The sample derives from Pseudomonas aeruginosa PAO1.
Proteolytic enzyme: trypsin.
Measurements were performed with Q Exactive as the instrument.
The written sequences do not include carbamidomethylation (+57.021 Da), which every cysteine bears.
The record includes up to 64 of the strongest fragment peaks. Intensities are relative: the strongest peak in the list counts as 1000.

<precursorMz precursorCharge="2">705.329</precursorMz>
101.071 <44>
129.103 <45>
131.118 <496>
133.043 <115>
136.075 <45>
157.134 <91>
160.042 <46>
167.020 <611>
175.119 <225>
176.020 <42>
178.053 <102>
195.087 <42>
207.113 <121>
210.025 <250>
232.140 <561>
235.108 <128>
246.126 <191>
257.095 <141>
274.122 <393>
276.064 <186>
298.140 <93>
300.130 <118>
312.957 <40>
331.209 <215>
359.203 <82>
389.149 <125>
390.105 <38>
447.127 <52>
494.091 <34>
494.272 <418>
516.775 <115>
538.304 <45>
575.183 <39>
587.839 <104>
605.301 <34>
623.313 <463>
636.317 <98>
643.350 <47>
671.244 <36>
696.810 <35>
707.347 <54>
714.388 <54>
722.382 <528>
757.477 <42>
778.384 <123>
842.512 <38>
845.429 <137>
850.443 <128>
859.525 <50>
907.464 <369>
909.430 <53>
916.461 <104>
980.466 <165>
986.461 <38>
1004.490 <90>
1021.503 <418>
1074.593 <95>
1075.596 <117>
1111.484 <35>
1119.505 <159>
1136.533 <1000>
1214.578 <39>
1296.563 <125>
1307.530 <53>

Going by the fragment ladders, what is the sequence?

A neutral mass of 1408.643 Da follows from the precursor at m/z 705.329 with charge 2+.

y fragments, read from the C-terminus, starting with one water and one proton (19.018):
y1 175.119: +156.101 = R
y2 232.140: +57.021 = G
y3 331.209: +99.069 = V
y4 494.272: +163.063 = Y
y5 623.313: +129.041 = E
y6 722.382: +99.069 = V
y7 850.443: +128.061 = Q
y8 907.464: +57.021 = G
y9 1021.503: +114.039 = N
y10 1136.533: +115.030 = D
y11 1296.563: +160.030 = C(+57.02)
Remaining mass between the last y ion and MH+: 113.09 = L/I

b ladder, starting at 1.007 for a proton, read from the N-terminus:
b2 274.122: +273.115 = a gap that fits C(+57.02) + L/I, or S + W (order open)
b3 389.149: +115.027 = D

This spectrum was matched to LCDNGQVEYVGR, which has a computed mass of 1408.641 Da. Caveat: nothing in these steps tells L from I.

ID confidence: firm, 99%
Ions assigned: imm Q 101.07, imm C(cam) 133.04, imm Y 136.08, y1 175.12, y2 232.14, a2 246.13, b2 274.12, int. CD 276.06, y3 331.21, b3 389.15, int. CDN 390.11, int. CDNG 447.13, y4 494.27, y5-H2O 605.30, y5 623.31, b6-NH3 671.24, parent-NH3^2 696.81, y6 722.38, y7 850.44, y8 907.46, y9 1021.50, y10-NH3 1119.51, y10 1136.53, y11 1296.56
Probably mixed in: GNQMAMAAGSAVM(ox)R (2+), giving b3 300.13, y6 636.32, y7 707.35, y8 778.38, y9 909.43, y10 980.47